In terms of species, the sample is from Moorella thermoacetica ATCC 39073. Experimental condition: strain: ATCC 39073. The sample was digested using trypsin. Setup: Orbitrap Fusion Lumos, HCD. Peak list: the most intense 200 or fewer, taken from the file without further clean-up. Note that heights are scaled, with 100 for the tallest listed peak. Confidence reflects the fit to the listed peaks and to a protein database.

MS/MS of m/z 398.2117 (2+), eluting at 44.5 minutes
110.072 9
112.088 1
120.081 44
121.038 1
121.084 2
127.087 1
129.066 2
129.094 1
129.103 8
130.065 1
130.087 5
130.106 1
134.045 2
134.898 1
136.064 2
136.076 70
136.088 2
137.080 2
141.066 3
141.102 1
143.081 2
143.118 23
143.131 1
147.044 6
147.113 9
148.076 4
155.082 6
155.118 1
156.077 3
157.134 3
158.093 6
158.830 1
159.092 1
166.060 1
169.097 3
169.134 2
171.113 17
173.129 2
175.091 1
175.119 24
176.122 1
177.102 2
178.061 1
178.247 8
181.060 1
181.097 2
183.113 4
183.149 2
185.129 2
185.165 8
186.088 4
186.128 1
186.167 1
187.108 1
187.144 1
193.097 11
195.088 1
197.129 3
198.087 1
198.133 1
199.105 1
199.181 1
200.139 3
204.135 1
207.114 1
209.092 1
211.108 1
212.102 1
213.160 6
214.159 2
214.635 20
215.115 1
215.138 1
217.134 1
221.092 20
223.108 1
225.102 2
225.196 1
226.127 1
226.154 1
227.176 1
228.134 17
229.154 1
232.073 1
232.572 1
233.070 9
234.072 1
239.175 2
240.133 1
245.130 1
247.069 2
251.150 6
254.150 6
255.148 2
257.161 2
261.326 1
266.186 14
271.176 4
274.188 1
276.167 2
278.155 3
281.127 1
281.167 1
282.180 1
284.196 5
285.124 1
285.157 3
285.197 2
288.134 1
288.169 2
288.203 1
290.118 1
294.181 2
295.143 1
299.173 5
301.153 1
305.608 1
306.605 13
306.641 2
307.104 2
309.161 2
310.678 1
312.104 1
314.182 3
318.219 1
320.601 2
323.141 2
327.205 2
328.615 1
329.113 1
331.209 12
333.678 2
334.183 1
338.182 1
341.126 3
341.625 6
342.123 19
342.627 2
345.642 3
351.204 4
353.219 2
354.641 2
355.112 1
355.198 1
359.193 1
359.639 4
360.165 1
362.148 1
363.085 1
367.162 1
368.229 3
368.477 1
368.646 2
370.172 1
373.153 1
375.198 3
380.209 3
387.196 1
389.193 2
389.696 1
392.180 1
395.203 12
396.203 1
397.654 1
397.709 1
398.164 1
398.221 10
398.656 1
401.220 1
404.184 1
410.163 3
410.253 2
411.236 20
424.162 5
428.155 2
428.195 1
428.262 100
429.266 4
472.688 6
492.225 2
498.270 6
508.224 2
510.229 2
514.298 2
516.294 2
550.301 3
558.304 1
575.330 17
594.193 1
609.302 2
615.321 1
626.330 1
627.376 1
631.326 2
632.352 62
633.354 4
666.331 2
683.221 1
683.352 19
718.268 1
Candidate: YGFPGVR
ID confidence: 0.99
Theoretical neutral mass: 794.4075 Da
Share of listed intensity explained: 48%
Bond coverage: 6 of 6
Precursor neutral mass: 794.409 Da
Order not fixed by the main ion series: none
Peak identities: 112.088 (immonium R-NH3) | 120.081 (immonium F) | 121.084 (immonium F iso1) | 127.087 (int PG-CO) | 136.076 (immonium Y) | 137.080 (immonium Y iso1) | 155.082 (int PG) | 158.093 (y1-NH3) | 175.119 (y1) | 176.122 (y1 iso1) | 193.097 (a2) | 214.635 (y4++) | 215.138 (y4++ iso1) | 217.134 (int FP-CO) | 221.092 (b2) | 245.130 (int FP) | 254.150 (int PGV) | 257.161 (y2-NH3) | 274.188 (y2) | 288.169 (y5++) | 314.182 (y3-NH3) | 331.209 (y3) | 401.220 (int FPGV) | 410.253 (y4-H2O) | 411.236 (y4-NH3) | 428.262 (y4) | 429.266 (y4 iso1) | 558.304 (y5-NH3) | 575.330 (y5) | 615.321 (y6-NH3) | 632.352 (y6) | 633.354 (y6 iso1)